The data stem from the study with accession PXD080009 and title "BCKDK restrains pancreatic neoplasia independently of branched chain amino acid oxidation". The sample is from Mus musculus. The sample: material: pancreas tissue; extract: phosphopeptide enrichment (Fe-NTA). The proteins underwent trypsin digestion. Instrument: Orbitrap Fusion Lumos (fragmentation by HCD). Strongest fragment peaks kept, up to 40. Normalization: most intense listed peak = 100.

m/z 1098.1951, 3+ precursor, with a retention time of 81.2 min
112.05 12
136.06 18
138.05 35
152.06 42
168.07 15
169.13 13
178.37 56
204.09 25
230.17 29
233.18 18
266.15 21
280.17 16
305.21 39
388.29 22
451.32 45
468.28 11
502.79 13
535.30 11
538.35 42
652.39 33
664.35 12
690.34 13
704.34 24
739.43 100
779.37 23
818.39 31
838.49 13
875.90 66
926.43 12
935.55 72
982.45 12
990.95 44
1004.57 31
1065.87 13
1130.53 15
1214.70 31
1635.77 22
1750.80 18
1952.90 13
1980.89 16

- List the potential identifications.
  {"(+304.21)-TEEDRENTQIDDTEPLS(+79.97)PVSNSK(+304.21)": "high"}

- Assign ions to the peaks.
  451.32 [y1], 538.35 [y2], 652.39 [y3], 739.43 [y4], 838.49 [y5], 935.55 [y6], 468.28 [y6^2+], 535.30 [b2], 664.35 [b3], 779.37 [b4], 704.34 [b9^2+], 1635.77 [b11], 818.39 [b11^2+], 1750.80 [b12], 875.90 [b12^2+], 926.43 [b13^2+], 1980.89 [b14], 990.95 [b14^2+], 1004.57 [y7-98], 502.79 [y7-98^2+], 1214.70 [y9-98], 982.45 [b14-17^2+], 1130.53 [b17-98^2+], 1952.90 [a14], 305.21 [tag ion]

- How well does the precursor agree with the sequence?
  The theoretical m/z is 1098.1953, which gives an error of -0.2 ppm.

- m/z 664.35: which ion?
  It is b3 at m/z 664.35: the first 3 residues (TEE), charge 1+.

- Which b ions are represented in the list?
  b2, b3, b4, b9, b11, b12, b13 and b14.

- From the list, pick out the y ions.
  y1, y2, y3, y4, y5 and y6.